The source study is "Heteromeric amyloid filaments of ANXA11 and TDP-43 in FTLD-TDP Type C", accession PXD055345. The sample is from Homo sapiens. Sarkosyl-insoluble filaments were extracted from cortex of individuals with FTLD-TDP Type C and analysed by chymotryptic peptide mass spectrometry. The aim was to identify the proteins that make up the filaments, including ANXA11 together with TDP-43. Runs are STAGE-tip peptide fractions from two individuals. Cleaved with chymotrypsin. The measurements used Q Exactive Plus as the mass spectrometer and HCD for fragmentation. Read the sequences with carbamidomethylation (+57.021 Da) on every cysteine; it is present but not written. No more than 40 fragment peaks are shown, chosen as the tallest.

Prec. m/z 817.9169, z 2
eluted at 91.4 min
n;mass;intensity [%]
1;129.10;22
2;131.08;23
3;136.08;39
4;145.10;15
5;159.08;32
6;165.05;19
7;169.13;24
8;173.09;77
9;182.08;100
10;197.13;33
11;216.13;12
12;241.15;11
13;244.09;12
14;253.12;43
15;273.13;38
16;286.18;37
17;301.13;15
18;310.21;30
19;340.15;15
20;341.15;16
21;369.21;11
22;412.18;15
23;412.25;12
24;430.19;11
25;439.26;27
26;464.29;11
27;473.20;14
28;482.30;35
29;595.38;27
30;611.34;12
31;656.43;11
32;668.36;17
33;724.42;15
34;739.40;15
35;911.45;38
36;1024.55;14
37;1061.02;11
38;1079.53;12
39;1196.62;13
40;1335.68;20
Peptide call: TALPVIETQAGDVSAY
Chance of being right: 99%
Alternative assignments: none
Mods: none | Elemental formula: C72H115N17O26 | Monoisotopic mass: 1633.8199 Da | Error: -0.4 ppm | Cleavages seen: 9 of 15 | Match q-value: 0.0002 | Source protein: ATP synthase F(1) complex subunit alpha, mitochondrial (ATP5F1A, P25705) | Neutral mass: 1633.819 Da
Interpreted peaks: 131.08 int. SA-CO; 136.08 immonium Y; 145.10 a2; 159.08 int. SA; 169.13 int. PV-CO; 173.09 b2; 182.08 y1; 197.13 int. PV; 244.09 int. AGD; 253.12 y2; 286.18 b3; 310.21 int. LPV; 340.15 y3; 430.19 int. ETQA; 439.26 int. PVIE; 464.29 b5-H2O; 482.30 b5; 595.38 b6; 668.36 int. PVIETQ; 724.42 b7; 1196.62 b12